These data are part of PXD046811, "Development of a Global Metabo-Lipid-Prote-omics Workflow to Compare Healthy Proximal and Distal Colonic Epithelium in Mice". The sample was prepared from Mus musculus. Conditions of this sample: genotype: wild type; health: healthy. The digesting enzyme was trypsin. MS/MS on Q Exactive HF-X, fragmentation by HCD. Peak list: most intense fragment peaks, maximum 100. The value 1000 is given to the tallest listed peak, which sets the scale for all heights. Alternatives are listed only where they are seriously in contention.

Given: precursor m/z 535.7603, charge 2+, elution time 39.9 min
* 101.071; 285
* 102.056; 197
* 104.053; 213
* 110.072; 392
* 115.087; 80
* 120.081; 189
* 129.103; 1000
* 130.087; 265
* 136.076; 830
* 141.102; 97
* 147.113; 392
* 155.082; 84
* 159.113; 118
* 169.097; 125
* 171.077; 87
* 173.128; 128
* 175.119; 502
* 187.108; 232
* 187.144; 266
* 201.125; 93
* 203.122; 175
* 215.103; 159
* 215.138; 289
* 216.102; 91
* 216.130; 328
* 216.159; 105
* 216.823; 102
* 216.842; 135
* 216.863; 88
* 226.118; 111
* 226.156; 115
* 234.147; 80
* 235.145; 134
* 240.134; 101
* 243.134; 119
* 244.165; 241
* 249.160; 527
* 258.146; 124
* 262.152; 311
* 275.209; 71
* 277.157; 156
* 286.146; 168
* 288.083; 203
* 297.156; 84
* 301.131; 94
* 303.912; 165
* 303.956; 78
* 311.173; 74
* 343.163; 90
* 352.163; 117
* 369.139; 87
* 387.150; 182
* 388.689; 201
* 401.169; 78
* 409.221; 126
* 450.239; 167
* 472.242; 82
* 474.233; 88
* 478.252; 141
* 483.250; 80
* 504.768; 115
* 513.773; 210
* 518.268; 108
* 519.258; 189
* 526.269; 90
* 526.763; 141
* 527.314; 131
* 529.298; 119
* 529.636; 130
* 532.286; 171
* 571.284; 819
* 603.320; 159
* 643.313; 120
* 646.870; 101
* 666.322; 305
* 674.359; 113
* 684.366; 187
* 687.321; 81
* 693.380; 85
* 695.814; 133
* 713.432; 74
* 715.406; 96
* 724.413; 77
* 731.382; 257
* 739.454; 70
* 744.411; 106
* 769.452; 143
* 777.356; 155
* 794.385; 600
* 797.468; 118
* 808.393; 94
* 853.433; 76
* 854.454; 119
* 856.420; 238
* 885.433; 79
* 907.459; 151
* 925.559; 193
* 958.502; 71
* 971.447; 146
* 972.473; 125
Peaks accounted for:
* 175.12 = y1 +R
* 262.15 = y2 +S
* 474.23 = y4 +PD
* 571.28 = y5 +P
* 286.15 = y5^2+
* 684.37 = y6 +L
* 856.42 = y8 +GD
* 971.45 = y9 +D
* 215.10 = b2 +VD
* 387.15 = b4 +GD
* 369.14 = b4-H2O
* 187.11 = a2
Putative peptide: VDGDLPPDSR
Posterior probability: 99%
Chemical formula: C44H71N13O18
Share of listed intensity explained: 17%
Protein match: Basement membrane-specific heparan sulfate proteoglycan core protein (Hspg2, Q05793)
Location: 2932-2941
Protein's organism: Mus musculus
Neutral mass: 1069.506 Da